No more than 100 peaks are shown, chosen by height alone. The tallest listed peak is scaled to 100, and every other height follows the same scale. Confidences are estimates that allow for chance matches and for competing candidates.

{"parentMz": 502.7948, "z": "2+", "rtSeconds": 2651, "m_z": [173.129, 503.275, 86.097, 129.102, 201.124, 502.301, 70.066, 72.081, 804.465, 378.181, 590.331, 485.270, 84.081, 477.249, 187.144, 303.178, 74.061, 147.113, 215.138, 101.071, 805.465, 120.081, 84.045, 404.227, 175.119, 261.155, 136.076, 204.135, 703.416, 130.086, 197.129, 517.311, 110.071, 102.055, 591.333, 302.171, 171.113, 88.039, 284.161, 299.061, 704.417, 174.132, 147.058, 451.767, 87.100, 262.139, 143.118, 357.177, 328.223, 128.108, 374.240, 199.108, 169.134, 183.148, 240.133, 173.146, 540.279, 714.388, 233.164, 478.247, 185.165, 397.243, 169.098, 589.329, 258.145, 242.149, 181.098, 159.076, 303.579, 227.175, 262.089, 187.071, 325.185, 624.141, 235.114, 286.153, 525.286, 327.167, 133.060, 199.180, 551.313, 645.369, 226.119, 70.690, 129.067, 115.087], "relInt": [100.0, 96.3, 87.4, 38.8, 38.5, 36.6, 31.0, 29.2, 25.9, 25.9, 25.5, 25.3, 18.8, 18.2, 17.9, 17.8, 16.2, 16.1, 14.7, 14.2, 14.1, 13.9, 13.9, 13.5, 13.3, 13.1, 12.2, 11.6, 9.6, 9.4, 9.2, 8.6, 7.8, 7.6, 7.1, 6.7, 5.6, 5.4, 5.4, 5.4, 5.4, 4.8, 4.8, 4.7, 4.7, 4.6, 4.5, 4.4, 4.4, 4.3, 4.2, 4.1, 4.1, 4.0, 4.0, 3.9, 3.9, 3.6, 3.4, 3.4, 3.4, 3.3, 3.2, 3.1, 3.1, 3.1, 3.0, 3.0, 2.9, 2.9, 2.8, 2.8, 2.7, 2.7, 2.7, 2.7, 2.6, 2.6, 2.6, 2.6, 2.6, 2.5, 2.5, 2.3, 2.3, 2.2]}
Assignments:
y1+ +K	147.113
y2+ +G	204.135
y3+ +C[Propionamide]	378.181
y4+ +V	477.249
y5+ +L	590.331
y6+ +L	703.416
y7+ +T	804.465
b2+ +TV	201.124
b3+ +T	302.171
y1-H2O+	129.102
y1-NH3+	130.086
b3-H2O+	284.161
b4-H2O+	397.243
a1+	74.061
a2+	173.129
internal TL-CO	187.144
internal TL-H2O	197.129
internal LL-CO	199.180
internal TL	215.138
internal LL	227.175
internal TLL	328.223
Imm-V	72.081
Imm-K-NH3	84.081
Imm-L/I	86.097
Imm-L/I isotope	87.100
a2+ isotope	174.132
y5+ isotope	591.333
y6+ isotope	704.417
y7+ isotope	805.465
Rank 1: TVTLLVC[Propionamide]GK
Confidence: 99%
Other contenders: none found
PTMs: propionamide on C7
Calculated monoisotopic mass: 1003.5736 Da
Backbone bonds with an ion: 7 of 8
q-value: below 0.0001
From protein: Na(+)/H(+) exchange regulatory cofactor NHE-RF3 (PDZK1, Q3T0X8)
Species: Bos taurus
Precursor neutral mass: 1003.575 Da
Order not shown by the fragments: T1-V2

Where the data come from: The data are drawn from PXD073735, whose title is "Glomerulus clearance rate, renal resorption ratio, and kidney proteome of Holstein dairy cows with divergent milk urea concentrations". Species: Bos taurus. Conditions of this sample: strain: German Holstein; material: kidney cortex and medulla; medium: total mixed ration, 15% crude protein. The protein sample was treated with trypsin for digestion. The peptides were measured on Q Exactive HF.